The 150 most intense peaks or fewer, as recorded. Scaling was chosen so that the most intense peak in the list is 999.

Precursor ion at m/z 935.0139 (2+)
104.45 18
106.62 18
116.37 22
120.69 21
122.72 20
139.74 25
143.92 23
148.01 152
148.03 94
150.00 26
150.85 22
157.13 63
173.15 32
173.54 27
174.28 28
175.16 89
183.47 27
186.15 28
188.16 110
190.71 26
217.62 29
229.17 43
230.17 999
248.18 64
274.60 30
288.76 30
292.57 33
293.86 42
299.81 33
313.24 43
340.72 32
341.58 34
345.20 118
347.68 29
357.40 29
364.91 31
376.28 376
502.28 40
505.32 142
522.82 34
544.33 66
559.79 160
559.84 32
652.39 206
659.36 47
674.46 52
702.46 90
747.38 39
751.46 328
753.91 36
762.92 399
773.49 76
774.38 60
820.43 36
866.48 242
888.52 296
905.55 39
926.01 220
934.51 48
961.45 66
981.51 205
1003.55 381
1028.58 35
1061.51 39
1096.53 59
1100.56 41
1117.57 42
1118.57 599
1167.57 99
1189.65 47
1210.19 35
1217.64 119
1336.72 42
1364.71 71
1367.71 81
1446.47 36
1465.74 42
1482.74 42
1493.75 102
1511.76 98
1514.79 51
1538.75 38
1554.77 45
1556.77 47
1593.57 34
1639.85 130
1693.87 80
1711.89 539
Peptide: [TMT6plex]-DK[TMT6plex]ADDDVFEK[TMT6plex] - 0.99
Modified residues: a TMT 6/10/11-plex tag on the N-terminus, a TMT 6/10/11-plex tag on K2 and a TMT 6/10/11-plex tag on K10 | Elemental formula: C74[13C]12H136N15[15N]3O27 | Matched intensity: 65% | Bonds covered: 9 of 9 | From protein: Eukaryotic translation initiation factor 4 gamma 3 (Eif4g3, Q80XI3) | Species: Mus musculus | Observed mass: 1868.013 Da
Assigned peaks: y(1) = 376.28 | y(2) = 505.32 | y(3) = 652.39 | y(4) = 751.46 | y(5) = 866.48 | y(6) = 981.51 | y(7) = 1096.53 | y(8) = 1167.57 | y(9)^2 = 762.92 | b(1) = 345.20 | b(2) = 702.46 | b(3) = 773.49 | b(4) = 888.52 | b(5) = 1003.55 | b(5)^2 = 502.28 | b(6) = 1118.57 | b(6)^2 = 559.79 | b(7) = 1217.64 | b(8) = 1364.71 | b(9) = 1493.75 | b(9)^2 = 747.38 | y(9)-H2O^2 = 753.91 | b(6)-H2O = 1100.56 | a(2) = 674.46 | a(7) = 1189.65 | a(8) = 1336.72 | parent-H2O^2 = 926.01 | K[TMT6plex]AD internal = 544.33 | K[TMT6plex]ADD internal = 659.36 | cleaved tag = 230.17

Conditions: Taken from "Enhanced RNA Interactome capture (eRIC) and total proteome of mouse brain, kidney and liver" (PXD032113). Taxon: Mus musculus. The enzyme used for digestion was trypsin. Recorded on Orbitrap Fusion Lumos.